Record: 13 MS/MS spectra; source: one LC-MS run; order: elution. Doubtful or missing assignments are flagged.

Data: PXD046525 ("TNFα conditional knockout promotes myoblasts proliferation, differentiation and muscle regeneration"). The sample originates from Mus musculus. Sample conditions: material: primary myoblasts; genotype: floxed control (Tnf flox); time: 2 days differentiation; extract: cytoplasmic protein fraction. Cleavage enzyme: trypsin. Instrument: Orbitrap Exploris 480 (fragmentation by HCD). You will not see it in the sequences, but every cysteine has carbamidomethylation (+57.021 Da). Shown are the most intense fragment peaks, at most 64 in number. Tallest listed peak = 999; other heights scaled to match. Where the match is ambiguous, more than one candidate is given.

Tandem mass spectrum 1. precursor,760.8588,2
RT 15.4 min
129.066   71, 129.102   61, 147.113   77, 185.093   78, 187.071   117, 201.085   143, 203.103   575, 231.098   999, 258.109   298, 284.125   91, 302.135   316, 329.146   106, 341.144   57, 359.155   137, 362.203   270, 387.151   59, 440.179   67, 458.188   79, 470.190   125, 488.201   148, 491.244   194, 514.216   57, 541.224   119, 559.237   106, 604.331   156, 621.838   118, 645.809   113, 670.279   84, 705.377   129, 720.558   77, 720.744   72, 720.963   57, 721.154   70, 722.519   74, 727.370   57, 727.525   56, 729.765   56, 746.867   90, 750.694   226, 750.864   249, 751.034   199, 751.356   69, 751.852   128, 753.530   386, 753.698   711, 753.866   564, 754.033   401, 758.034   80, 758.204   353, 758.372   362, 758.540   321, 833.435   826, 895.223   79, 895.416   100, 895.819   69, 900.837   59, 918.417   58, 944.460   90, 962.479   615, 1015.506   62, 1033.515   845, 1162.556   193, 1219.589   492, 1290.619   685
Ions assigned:
ion	m/z
y1 +K	147.113
y3 +SQ	362.203
y4 +E	491.244
y5 +L	604.331
y6 +T	705.377
y8 +AG	833.435
y9 +E	962.479
y10 +A	1033.515
y11 +E	1162.556
y12 +G	1219.589
y13 +A	1290.619
y13^2+	645.809
b2 +TE	231.098
b3 +A	302.135
b4 +G	359.155
b5 +E	488.201
b6 +A	559.237
y1-18	129.102
y9-18	944.460
y10-18	1015.506
b3-18	284.125
b4-18	341.144
b5-18	470.190
b6-18	541.224
a2	203.103
p-18^2+	751.852
internal AG	129.066
internal GE	187.071
internal EA	201.085
internal EAG	258.109
internal AGEA	329.146
internal EAGE	387.151
First choice: TEAGEAEAGTLESQK
Chance of being right: 0.99
Modifications: none | Residues the ladder does not order: T1-E2, A8-G9, S13-Q14

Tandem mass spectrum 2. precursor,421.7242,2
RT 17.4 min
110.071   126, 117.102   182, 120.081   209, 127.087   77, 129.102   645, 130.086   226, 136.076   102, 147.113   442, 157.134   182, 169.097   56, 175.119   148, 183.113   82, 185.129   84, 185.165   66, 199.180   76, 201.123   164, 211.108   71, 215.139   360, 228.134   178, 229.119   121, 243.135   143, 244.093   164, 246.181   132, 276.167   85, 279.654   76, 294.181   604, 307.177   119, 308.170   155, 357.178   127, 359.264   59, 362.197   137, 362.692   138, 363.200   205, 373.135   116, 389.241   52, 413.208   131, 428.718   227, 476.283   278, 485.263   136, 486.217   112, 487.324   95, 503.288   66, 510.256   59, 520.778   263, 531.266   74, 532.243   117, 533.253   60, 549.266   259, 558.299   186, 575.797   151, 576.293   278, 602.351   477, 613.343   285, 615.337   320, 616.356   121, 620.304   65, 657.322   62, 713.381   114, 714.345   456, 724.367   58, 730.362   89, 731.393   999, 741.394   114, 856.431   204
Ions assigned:
ion	m/z
y1 +K	147.113
y2 +F	294.181
y4 +TD	510.256
y5 +F	657.322
y6 +G	714.345
b5	549.266
y1-18	129.102
y1-17	130.086
b2-17	169.097
b5-17	532.243
p-17^2+	413.208
Imm-F	120.081
First choice: KGFTDFK
Chance of being right: 0.99
Modifications: none | Residues the ladder does not order: T4-D5

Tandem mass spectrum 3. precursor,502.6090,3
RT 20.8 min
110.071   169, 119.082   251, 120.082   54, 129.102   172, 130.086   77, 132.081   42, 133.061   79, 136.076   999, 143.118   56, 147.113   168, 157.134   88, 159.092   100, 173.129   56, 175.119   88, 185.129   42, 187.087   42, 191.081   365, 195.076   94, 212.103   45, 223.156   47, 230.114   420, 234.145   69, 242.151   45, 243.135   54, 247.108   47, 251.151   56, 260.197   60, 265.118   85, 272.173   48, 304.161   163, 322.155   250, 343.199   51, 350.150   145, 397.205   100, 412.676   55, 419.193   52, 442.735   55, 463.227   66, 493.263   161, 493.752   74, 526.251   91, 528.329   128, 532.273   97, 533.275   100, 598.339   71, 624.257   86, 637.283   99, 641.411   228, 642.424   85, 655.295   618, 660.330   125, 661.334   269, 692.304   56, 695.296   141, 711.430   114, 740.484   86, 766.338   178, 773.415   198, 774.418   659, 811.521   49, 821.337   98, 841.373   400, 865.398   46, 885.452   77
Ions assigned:
ion	m/z
y1 +K	147.113
y4 +QRP	528.329
y5 +L	641.411
y6 +V	740.484
y7 +A	811.521
b2 +HI	251.151
b5 +EDE	624.257
b6 +A	695.296
b7 +A	766.338
b8 +V	865.398
y1-18	129.102
y1-17	130.086
a2	223.156
Imm-H	110.071
First choice: HIEDEAAVLQRPK
Chance of being right: 0.99
Modifications: none | Residues the ladder does not order: H1-I2, E3-E5, Q10-P12

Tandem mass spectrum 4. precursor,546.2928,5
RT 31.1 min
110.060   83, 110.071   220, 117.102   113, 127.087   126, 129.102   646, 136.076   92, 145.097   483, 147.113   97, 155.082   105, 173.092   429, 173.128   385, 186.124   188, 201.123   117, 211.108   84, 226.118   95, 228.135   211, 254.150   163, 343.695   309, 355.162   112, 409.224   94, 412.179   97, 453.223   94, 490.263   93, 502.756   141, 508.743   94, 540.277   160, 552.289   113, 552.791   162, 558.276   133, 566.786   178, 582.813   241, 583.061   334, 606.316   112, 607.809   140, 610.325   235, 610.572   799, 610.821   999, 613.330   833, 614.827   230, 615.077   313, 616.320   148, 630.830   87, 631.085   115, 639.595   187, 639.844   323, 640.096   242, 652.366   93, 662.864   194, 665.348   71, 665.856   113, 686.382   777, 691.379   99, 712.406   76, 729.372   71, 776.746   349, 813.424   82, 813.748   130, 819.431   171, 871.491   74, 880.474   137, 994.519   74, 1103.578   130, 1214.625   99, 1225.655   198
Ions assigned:
ion	m/z
y1 +K	147.113
y4 +TNQ	490.263
y6 +PV	686.382
y6^2+	343.695
y11	1225.655
y11^2+	613.330
y11^3+	409.224
y12^2+ +V	662.864
y13^2+ +V	712.406
y18^3+	691.379
y21^3+ +GAQ	776.746
y22^3+ +Q	819.431
b2 +AT	173.092
y1-18	129.102
b2-18	155.082
b3-18	254.150
a2	145.097
internal PQE	355.162
internal PQEGK	540.277
Imm-H	110.071
First choice: ATVQGAQHVFQHVVPQEGKPVTNQK
Chance of being right: 0.90
Modifications: none | Residues the ladder does not order: A1-T2, G5-Q7, H8-H12, P15-K19, P20-V21, T22-Q24

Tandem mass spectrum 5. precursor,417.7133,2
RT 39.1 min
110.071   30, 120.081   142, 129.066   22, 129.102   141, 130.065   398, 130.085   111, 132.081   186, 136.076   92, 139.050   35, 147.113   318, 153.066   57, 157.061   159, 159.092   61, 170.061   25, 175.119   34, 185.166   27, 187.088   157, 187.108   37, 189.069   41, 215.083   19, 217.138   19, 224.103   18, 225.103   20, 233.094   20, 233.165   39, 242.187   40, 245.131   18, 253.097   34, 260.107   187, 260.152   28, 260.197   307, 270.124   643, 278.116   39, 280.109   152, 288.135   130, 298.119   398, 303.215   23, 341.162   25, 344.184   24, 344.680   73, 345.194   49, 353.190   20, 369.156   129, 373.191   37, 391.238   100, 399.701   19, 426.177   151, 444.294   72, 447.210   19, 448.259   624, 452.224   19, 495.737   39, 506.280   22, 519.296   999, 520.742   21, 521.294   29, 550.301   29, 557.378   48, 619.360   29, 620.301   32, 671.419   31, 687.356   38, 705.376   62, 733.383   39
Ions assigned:
ion	m/z
y1 +K	147.113
y2 +L	260.197
y3 +M	391.238
y4 +G	448.259
y5 +A	519.296
y5^2+	260.152
y6 +W	705.376
y6^2+	353.190
y1-18	129.102
y1-17	130.085
y2-18	242.187
y6-17^2+	344.680
b2-18	298.119
b3-18	369.156
b4-18	426.177
a2	288.135
internal AG	129.066
internal GM	189.069
internal ML-28	217.138
internal ML	245.131
internal AGM	260.107
internal AGML	373.191
Imm-W	159.092
First choice: EWAGMLK
Chance of being right: 0.99
Modifications: none | Residues the ladder does not order: none

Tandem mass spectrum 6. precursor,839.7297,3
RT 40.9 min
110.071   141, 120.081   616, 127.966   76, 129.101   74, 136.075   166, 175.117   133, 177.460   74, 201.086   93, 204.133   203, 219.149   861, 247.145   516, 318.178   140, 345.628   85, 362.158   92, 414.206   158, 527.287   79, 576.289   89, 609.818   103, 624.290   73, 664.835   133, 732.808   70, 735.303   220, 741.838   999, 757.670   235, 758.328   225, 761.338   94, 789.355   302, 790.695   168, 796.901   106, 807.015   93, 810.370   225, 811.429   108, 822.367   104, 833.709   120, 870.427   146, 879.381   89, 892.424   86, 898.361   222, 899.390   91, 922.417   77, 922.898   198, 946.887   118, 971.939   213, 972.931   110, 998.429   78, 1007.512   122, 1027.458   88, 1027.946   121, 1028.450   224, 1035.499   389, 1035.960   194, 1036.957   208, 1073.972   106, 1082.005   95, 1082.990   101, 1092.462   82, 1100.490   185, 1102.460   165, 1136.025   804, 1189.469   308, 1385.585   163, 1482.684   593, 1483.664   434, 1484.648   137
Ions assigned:
ion	m/z
y1 +R	175.117
y6	735.303
y7 +Y	898.361
y9 +GF	1102.460
y13	1482.684
y13^2+	741.838
y14^2+ +H	810.370
y16^2+ +SH	922.417
y17^2+ +V	971.939
y18^2+ +Q	1035.960
y19^2+ +E	1100.490
y20^2+ +A	1136.025
y21^3+ +V	790.695
b2 +FV	247.145
b3 +A	318.178
b9	1035.499
b12^2+ +PPV	664.835
y18-17^2+	1027.458
a2	219.149
p-18^3+	833.709
internal AE	201.086
internal SHH	362.158
Imm-H	110.071
Imm-F	120.081
Imm-Y	136.075
First choice: FVAEQVSHHPPVSGFYAECAER
Chance of being right: 0.99
Modifications: only the fixed ones | Residues the ladder does not order: S7-H8, P10-V12, G14-F15, A17-E21

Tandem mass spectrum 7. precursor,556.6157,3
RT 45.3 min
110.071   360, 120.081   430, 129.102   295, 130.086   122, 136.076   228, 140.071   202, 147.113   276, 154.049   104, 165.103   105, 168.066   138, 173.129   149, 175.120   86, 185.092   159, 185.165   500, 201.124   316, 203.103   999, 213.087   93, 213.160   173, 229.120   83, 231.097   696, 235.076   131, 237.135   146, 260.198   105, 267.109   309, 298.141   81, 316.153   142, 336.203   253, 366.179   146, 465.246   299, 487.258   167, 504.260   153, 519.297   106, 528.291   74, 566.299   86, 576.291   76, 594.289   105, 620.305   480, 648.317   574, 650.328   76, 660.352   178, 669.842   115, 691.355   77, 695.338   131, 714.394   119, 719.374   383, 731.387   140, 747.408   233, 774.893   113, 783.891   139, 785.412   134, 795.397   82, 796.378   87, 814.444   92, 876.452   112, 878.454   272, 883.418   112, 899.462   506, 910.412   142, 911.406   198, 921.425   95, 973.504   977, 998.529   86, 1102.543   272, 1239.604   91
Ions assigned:
ion	m/z
y1 +K	147.113
y2 +L	260.198
y4 +QM	519.297
y6 +VE	747.408
y7 +E	876.452
y8 +P	973.504
y8^2+	487.258
y9 +E	1102.543
y10 +H	1239.604
y10^2+	620.305
y11^2+ +V	669.842
y12^2+ +V	719.374
y13^2+ +E	783.891
b2 +TE	231.097
b5 +VVH	566.299
b6 +E	695.338
b8 +PE	921.425
y1-18	129.102
y1-17	130.086
y13-18^2+	774.893
b2-18	213.087
a2	203.103
internal EV-28	201.124
internal EV	229.120
internal VH	237.135
internal HE	267.109
internal VVH	336.203
internal VHE	366.179
internal EVVH	465.246
Imm-H	110.071
First choice: TEVVHEPEVEQMLK
Chance of being right: 0.99
Modifications: none | Residues the ladder does not order: V9-E10, Q11-M12

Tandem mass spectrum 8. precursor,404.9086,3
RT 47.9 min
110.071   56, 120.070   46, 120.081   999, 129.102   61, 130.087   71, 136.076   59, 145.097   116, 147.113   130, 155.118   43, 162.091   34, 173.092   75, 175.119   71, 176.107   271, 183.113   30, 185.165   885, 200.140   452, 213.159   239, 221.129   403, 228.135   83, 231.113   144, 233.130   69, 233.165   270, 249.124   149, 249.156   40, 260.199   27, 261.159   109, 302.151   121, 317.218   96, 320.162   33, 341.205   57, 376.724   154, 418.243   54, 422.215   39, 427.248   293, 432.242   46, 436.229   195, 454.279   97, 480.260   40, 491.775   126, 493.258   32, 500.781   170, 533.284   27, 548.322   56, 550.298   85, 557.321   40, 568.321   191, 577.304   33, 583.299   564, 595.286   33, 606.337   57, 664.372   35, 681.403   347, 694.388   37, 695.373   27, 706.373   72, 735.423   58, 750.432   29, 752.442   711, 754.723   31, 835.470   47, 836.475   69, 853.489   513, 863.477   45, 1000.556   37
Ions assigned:
ion	m/z
y1 +K	147.113
y2 +L	260.199
y3 +G	317.218
y4 +H	454.279
y5 +N	568.321
y6 +L	681.403
y6^2+	341.205
y7 +A	752.442
y7^2+	376.724
y8 +T	853.489
y8^2+	427.248
y9 +F	1000.556
y9^2+	500.781
y10^2+ +L	557.321
b2 +VL	213.159
y1-18	129.102
y1-17	130.087
y6-17	664.372
y8-18	835.470
y8-18^2+	418.243
y9-18^2+	491.775
y10-18^2+	548.322
a2	185.165
internal TA-28	145.097
internal TA	173.092
internal LN-28	200.140
internal FT-28	221.129
internal LN	228.135
internal FT-18	231.113
internal LF-28	233.165
internal FT	249.124
internal LF	261.159
internal FTA-18	302.151
internal FTA	320.162
internal LNHG	422.215
internal ALNH	436.229
Imm-H	110.071
Imm-F	120.081
First choice: VLFTALNHGLK
Chance of being right: 0.99
Modifications: none | Residues the ladder does not order: none

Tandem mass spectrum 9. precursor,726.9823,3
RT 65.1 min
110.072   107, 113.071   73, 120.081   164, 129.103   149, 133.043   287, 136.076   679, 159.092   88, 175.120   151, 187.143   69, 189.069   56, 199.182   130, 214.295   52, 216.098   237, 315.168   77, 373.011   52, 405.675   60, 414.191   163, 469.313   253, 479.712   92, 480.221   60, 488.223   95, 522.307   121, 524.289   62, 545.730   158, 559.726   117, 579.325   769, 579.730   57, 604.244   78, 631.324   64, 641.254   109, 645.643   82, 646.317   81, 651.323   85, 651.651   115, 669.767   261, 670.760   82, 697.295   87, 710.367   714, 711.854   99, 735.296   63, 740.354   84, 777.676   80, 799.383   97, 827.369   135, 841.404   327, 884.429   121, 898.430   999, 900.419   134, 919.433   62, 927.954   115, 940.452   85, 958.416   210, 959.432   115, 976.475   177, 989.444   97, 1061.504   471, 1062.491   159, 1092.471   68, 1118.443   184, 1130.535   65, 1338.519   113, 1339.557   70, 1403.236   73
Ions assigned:
ion	m/z
y1 +R	175.120
y4 +SLF	522.307
y5 +G	579.325
y6 +M	710.367
y7 +M	841.404
y8 +G	898.430
y9 +Y	1061.504
b7	827.369
b7^2+	414.191
b8 +M	958.416
b8^2+	479.712
b9 +C	1118.443
b9^2+	559.726
b10^2+ +Y	641.254
b11 +G	1338.519
b11^2+	669.767
b12^2+ +M	735.296
b7-17^2+	405.675
a7	799.383
internal GM	189.069
Imm-H	110.072
Imm-F	120.081
Imm-C(cam)	133.043
Imm-Y	136.076
First choice: KVTHDMDMCYGMMGSLFR
Chance of being right: 0.99
Modifications: only the fixed ones | Residues the ladder does not order: K1-D7, S15-F17

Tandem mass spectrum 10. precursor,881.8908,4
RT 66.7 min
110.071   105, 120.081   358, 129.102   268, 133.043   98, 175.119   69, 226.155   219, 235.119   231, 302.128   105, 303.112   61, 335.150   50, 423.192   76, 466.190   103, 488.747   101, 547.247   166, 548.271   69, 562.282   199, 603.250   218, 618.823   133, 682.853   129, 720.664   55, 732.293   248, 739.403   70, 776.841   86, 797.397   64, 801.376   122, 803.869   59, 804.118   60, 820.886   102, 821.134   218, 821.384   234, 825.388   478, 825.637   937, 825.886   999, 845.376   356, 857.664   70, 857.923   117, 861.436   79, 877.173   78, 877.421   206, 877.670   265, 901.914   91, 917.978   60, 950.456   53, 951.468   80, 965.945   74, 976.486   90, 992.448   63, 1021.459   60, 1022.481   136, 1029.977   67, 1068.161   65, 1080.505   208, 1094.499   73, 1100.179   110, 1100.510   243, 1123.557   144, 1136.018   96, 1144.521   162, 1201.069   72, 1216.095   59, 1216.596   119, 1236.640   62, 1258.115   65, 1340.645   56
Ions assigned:
ion	m/z
y1 +R	175.119
y6	739.403
y16^2+	857.923
y21^2+	1144.521
b3 +AAC	303.112
y21-17^2+	1136.018
Imm-H	110.071
Imm-C(cam)	133.043
First choice: AACEGPEEHQGAEEEGEGSQGGLYEAIAGHWIR
Chance of being right: 0.60

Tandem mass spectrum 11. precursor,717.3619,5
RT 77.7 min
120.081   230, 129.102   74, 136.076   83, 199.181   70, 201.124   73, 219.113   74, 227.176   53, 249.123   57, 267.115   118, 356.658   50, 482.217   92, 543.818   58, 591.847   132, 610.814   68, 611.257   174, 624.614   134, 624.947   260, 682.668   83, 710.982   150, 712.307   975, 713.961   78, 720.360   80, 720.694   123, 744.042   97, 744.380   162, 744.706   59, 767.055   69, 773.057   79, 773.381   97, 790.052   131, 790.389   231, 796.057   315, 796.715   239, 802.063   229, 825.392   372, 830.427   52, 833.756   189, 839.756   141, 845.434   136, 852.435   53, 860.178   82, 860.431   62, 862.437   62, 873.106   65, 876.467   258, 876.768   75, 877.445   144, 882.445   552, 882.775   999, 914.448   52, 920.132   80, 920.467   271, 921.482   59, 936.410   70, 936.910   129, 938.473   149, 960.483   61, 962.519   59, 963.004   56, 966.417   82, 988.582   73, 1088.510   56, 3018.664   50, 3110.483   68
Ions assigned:
ion	m/z
y3 +CFR	482.217
y4 +E	611.257
y5 +T	712.307
y5^2+	356.658
y6 +I	825.392
y7 +L	938.473
y22^3+	882.775
b18^3+	682.668
b19^3+ +L	720.360
b20^3+ +A	744.042
b21^3+ +S	773.057
b22^3+ +S	802.063
b23^3+ +L	839.756
b24^3+ +Q	882.445
b25^3+ +L	920.132
b4-17^2+	219.113
p-17^5+	713.961
internal LI-28	199.181
internal SL	201.124
internal LI	227.176
Imm-F	120.081
b19^3+ M+1	720.694
b20^3+ M+1	744.380
First choice: KSTHAVELACRDPSQVEHLASSLQLITECFR
Chance of being right: 0.90
Modifications: only the fixed ones | Residues the ladder does not order: K1-A9, C10-H18, C29-R31

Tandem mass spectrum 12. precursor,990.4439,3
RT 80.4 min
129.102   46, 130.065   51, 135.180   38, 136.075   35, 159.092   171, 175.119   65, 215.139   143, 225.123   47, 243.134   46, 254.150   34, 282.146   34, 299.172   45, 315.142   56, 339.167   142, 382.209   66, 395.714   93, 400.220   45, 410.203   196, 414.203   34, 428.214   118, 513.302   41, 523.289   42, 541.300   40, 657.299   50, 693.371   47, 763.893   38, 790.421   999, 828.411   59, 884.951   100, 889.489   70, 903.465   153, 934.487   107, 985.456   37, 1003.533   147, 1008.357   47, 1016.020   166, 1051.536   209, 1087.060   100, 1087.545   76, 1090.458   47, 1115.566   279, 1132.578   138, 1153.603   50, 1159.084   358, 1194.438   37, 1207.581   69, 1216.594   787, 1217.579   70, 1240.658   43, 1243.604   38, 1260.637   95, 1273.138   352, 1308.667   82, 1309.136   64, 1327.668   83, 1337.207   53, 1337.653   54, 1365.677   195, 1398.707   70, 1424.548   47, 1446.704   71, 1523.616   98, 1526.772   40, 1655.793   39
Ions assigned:
ion	m/z
y1 +R	175.119
y7	693.371
y8 +P	790.421
y8^2+	395.714
y9 +V	889.489
y10 +N	1003.533
y11 +E	1132.578
y12 +Q	1260.637
y13 +W	1446.704
b11	1424.548
b12 +V	1523.616
b17^2+	1090.458
y12-17	1243.604
internal VPG	254.150
Imm-W	159.092
First choice: SEKEECNMWTEVWQENVPGSFGGIR
Chance of being right: 0.90
Modifications: only the fixed ones | Residues the ladder does not order: S1-E11, G19-I24

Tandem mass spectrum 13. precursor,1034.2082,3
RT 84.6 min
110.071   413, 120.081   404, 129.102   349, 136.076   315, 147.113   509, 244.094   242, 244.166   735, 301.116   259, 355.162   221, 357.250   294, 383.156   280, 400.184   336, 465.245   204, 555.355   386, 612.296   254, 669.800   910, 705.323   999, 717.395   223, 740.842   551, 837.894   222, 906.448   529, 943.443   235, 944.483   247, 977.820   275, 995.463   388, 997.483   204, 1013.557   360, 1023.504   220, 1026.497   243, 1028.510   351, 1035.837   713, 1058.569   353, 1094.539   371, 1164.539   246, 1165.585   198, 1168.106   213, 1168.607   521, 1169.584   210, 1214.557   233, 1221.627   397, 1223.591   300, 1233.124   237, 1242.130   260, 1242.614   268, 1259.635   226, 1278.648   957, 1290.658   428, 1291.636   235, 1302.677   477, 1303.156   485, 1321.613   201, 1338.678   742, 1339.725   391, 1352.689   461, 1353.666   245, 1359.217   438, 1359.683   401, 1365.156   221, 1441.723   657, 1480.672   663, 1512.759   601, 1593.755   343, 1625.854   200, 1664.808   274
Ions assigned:
ion	m/z
y1 +K	147.113
y22^2+	1168.106
y1-18	129.102
b9-18	944.483
b24-17^2+	1233.124
a3	244.166
p-17^3+	1028.510
Imm-H	110.071
y22^2+ M+1	1168.607
First choice: GITLHDEPVDWAAAGDHVNLTLVGMDIIK
Chance of being right: 0.60